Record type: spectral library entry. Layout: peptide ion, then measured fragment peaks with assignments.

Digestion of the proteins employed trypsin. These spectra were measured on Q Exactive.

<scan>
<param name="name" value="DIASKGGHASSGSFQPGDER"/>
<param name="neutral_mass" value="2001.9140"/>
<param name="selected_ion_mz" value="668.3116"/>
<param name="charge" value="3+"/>
<ms2>
  <peak m_z="120.081" I="14" ion="immonium F"/>
  <peak m_z="127.039" I="3"/>
  <peak m_z="129.102" I="8"/>
  <peak m_z="145.049" I="2"/>
  <peak m_z="156.102" I="2"/>
  <peak m_z="167.055" I="3"/>
  <peak m_z="175.119" I="14" ion="y1"/>
  <peak m_z="183.112" I="2"/>
  <peak m_z="201.123" I="100" ion="a2"/>
  <peak m_z="205.072" I="2"/>
  <peak m_z="216.133" I="3" ion="internal SK"/>
  <peak m_z="229.118" I="38" ion="b2"/>
  <peak m_z="252.109" I="3" ion="internal GGH"/>
  <peak m_z="287.135" I="11" ion="y5²⁺"/>
  <peak m_z="300.155" I="10" ion="b3"/>
  <peak m_z="301.054" I="2"/>
  <peak m_z="304.162" I="66" ion="y2"/>
  <peak m_z="312.182" I="3"/>
  <peak m_z="323.145" I="3" ion="internal GGHA"/>
  <peak m_z="342.160" I="2" ion="y6-H2O²⁺"/>
  <peak m_z="342.661" I="2"/>
  <peak m_z="359.027" I="19"/>
  <peak m_z="369.698" I="5"/>
  <peak m_z="383.694" I="12" ion="b8²⁺"/>
  <peak m_z="476.209" I="3" ion="y4"/>
  <peak m_z="510.279" I="12"/>
  <peak m_z="538.270" I="9"/>
  <peak m_z="556.236" I="8" ion="y5-NH3"/>
  <peak m_z="564.780" I="3"/>
  <peak m_z="569.266" I="8" ion="b13-H2O²⁺"/>
  <peak m_z="573.263" I="67" ion="y5"/>
  <peak m_z="660.320" I="3"/>
  <peak m_z="684.290" I="4" ion="y6-NH3"/>
  <peak m_z="701.323" I="8" ion="y6"/>
  <peak m_z="738.386" I="3" ion="a8"/>
  <peak m_z="766.385" I="4" ion="b8"/>
  <peak m_z="806.366" I="3"/>
  <peak m_z="809.384" I="3"/>
  <peak m_z="848.389" I="9" ion="y7"/>
  <peak m_z="852.396" I="10" ion="y17²⁺"/>
  <peak m_z="887.911" I="12" ion="y18²⁺"/>
  <peak m_z="927.432" I="3"/>
  <peak m_z="935.422" I="4" ion="y8"/>
  <peak m_z="992.442" I="11" ion="y9"/>
  <peak m_z="1075.508" I="3"/>
  <peak m_z="1079.479" I="10" ion="y10"/>
  <peak m_z="1131.509" I="3"/>
  <peak m_z="1166.509" I="15" ion="y11"/>
  <peak m_z="1237.543" I="5" ion="y12"/>
</ms2>
</scan>
Assignment confidence: very strong

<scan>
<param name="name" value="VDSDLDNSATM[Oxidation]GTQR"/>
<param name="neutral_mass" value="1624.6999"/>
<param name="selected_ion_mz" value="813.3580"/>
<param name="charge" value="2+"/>
<ms2>
  <peak m_z="127.039" I="16"/>
  <peak m_z="169.097" I="19"/>
  <peak m_z="175.119" I="14" ion="y1"/>
  <peak m_z="185.055" I="16" ion="internal DS-H2O"/>
  <peak m_z="187.107" I="24" ion="a2"/>
  <peak m_z="203.066" I="21" ion="internal DS"/>
  <peak m_z="215.103" I="96" ion="b2"/>
  <peak m_z="284.124" I="16" ion="b3-H2O"/>
  <peak m_z="300.083" I="23" ion="internal DSD-H2O"/>
  <peak m_z="303.177" I="15" ion="y2"/>
  <peak m_z="318.094" I="59" ion="internal DSD"/>
  <peak m_z="399.152" I="24" ion="b4-H2O"/>
  <peak m_z="417.163" I="49" ion="b4"/>
  <peak m_z="431.179" I="17" ion="internal DSDL"/>
  <peak m_z="461.246" I="48" ion="y4"/>
  <peak m_z="528.196" I="14"/>
  <peak m_z="544.285" I="18" ion="y5-CH4SO"/>
  <peak m_z="608.286" I="15" ion="y5"/>
  <peak m_z="645.331" I="58" ion="y6-CH4SO"/>
  <peak m_z="709.329" I="81" ion="y6"/>
  <peak m_z="716.368" I="59" ion="y7-CH4SO"/>
  <peak m_z="780.368" I="58" ion="y7"/>
  <peak m_z="803.400" I="70" ion="y8-CH4SO"/>
  <peak m_z="867.399" I="53" ion="y8"/>
  <peak m_z="917.442" I="76" ion="y9-CH4SO"/>
  <peak m_z="981.442" I="60" ion="y9"/>
  <peak m_z="1032.466" I="100" ion="y10-CH4SO"/>
  <peak m_z="1096.470" I="75" ion="y10"/>
  <peak m_z="1145.561" I="22" ion="y11-CH4SO"/>
</ms2>
</scan>
Assignment confidence: very strong